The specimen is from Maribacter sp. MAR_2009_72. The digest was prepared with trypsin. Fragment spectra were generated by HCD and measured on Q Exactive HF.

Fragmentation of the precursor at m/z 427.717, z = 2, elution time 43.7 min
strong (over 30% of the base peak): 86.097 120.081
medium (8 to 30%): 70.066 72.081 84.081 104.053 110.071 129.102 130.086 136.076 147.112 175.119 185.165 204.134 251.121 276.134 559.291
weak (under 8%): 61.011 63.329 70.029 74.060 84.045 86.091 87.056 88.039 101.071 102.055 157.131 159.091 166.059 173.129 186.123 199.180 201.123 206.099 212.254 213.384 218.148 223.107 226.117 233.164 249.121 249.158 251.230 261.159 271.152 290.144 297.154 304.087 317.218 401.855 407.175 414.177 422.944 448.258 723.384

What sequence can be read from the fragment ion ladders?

The neutral mass of the precursor (m/z 427.717, 2+) is 853.419 Da.

y ladder (C-terminus first), start = water + proton (19.018):
y1 147.112: +128.094 = K
y2 204.134: +57.022 = G
y3 317.218: +113.084 = L/I
y4 448.258: +131.040 = M
y6 723.384: +275.126 = a gap that fits F + Q, or K + M(+15.99) (order open)
Remainder from the last y ion to MH+: 131.04 = M

That gives M<gap 275.126>MLGK; these steps do not settle the rest. Leu and Ile weigh the same, so both are written L.

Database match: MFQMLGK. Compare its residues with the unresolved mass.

FQ accounts for the 275.126 gap (calc. 275.127).
The peptide's calculated mass is 853.419 Da.

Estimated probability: 98%
Annotated peaks: 84.045 -> imm. Q-NH3 | 84.081 -> imm. K-NH3 | 86.097 -> imm. L/I | 101.071 -> imm. Q | 104.053 -> imm. M | 120.081 -> imm. F | 129.102 -> y1-H2O | 130.086 -> y1-NH3 | 147.112 -> y1 | 186.123 -> y2-H2O | 204.134 -> y2 | 251.121 -> a2 | 276.134 -> internal FQ | 317.218 -> y3 | 407.175 -> b3 | 448.258 -> y4 | 559.291 -> y5-NH3 | 723.384 -> y6